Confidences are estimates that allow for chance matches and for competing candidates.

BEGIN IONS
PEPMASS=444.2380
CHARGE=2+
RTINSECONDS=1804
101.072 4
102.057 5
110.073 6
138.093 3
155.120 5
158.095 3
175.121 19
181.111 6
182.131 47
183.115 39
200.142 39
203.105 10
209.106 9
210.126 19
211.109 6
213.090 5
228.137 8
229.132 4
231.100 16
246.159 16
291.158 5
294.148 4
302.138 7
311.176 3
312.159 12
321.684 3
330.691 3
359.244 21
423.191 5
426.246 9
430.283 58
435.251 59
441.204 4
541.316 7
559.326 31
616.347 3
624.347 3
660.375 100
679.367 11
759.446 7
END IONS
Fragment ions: 175.121 (y1 +R), 679.367 (y5), 209.106 (b2 +HA), 158.095 (y1-NH3), 181.111 (a2), 110.073 (immonium H)
Candidate: HAPMLYR
ID confidence: 0.65
Next best: n/a
Neutral mass: 886.461 Da

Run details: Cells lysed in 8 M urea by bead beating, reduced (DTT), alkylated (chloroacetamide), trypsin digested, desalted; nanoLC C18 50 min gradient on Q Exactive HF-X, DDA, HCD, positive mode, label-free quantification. Conditions of this sample: material: bacterial cells; medium: meat simulation medium; time: exponential growth phase. The protein sample was treated with trypsin for digestion. Measured on Q Exactive HF-X (HCD).